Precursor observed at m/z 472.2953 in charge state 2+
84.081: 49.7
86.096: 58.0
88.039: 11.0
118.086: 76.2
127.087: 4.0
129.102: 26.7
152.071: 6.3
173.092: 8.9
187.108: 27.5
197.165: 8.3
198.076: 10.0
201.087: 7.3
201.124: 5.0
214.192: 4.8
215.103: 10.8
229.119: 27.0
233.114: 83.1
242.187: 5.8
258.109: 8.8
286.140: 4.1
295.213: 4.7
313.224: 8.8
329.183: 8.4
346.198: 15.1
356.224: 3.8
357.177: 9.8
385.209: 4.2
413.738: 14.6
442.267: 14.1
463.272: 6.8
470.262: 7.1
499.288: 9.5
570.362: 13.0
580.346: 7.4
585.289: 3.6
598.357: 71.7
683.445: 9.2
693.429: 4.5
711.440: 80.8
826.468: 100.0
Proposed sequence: KLVAIISEA
Probability: 0.40
Other contenders: KLEQVITL (prob. 0.20)
Annotation, taking the likeliest candidate:
84.081: 49.7 <imm(K-17)>
86.096: 58.0 <imm(L/I)>
88.039: 11.0 <none>
118.086: 76.2 <none>
127.087: 4.0 <none>
129.102: 26.7 <none>
152.071: 6.3 <none>
173.092: 8.9 <none>
187.108: 27.5 <none>
197.165: 8.3 <none>
198.076: 10.0 <none>
201.087: 7.3 <y2-18>
201.124: 5.0 <none>
214.192: 4.8 <a2>
215.103: 10.8 <none>
229.119: 27.0 <none>
233.114: 83.1 <none>
242.187: 5.8 <b2>
258.109: 8.8 <none>
286.140: 4.1 <none>
295.213: 4.7 <none>
313.224: 8.8 <none>
329.183: 8.4 <none>
346.198: 15.1 <none>
356.224: 3.8 <none>
357.177: 9.8 <none>
385.209: 4.2 <none>
413.738: 14.6 <none>
442.267: 14.1 <none>
463.272: 6.8 <none>
470.262: 7.1 <none>
499.288: 9.5 <none>
570.362: 13.0 <none>
580.346: 7.4 <none>
585.289: 3.6 <none>
598.357: 71.7 <none>
683.445: 9.2 <none>
693.429: 4.5 <none>
711.440: 80.8 <none>
826.468: 100.0 <none>

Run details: The biological source of the sample is Homo sapiens. No digest: the peptides were measured without adding a protease. Setup: Orbitrap Fusion, HCD.